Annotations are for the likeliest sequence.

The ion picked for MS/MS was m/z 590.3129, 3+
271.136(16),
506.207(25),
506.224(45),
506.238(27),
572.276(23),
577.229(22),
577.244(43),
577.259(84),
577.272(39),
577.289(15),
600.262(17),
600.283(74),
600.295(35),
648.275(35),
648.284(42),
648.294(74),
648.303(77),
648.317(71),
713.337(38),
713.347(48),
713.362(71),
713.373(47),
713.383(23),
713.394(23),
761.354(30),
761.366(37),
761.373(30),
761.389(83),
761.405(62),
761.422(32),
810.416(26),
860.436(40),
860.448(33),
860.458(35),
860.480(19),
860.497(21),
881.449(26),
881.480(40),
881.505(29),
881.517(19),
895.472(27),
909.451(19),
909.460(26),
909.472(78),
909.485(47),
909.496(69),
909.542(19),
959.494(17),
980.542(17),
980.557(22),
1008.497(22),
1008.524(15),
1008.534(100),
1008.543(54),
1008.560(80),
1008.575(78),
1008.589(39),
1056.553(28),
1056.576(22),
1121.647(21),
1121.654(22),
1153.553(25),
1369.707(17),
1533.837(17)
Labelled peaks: 506.224 is y(4); 572.276 is a(5); 577.259 is y(5); 600.283 is b(5); 648.294 is y(6); 713.362 is b(6); 761.373 is y(7); 810.416 is b(7); 860.448 is y(8); 881.480 is a(8); 909.485 is b(8); 959.494 is y(9); 980.557 is a(9); 1008.543 is b(9); 1056.576 is y(10); 1121.647 is b(10)
Proposed sequence: GRQEEIPVVIAASEDR (prob. 0.99)
Modifications: none | Formula: C74H125N23O27 | Theoretical neutral mass: 1767.9115 Da | Error: +3.0 ppm | Intensity explained: 28% | Bond coverage: 8 of 15 | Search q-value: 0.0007 | Taxon: Homo sapiens | Precursor neutral mass: 1767.917 Da | Order not fixed by the main ion series: G1-E5, S13-R16

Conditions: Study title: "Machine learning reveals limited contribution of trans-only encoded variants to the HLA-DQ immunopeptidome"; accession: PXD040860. Organism of origin: Homo sapiens. The sample: run type: fraction series; strain: IHW09075; material: HLA-homozygous B lymphoblastoid cells; medium: RPMI with 15% fetal bovine serum and sodium pyruvate; extract: HLA-DQ-bound peptides (SPVL3 antibody affinity eluate); fraction: RP-HPLC fraction 21. No enzymatic digestion preceded the measurement of these peptides. Measurements were performed with TripleTOF 5600 as the instrument.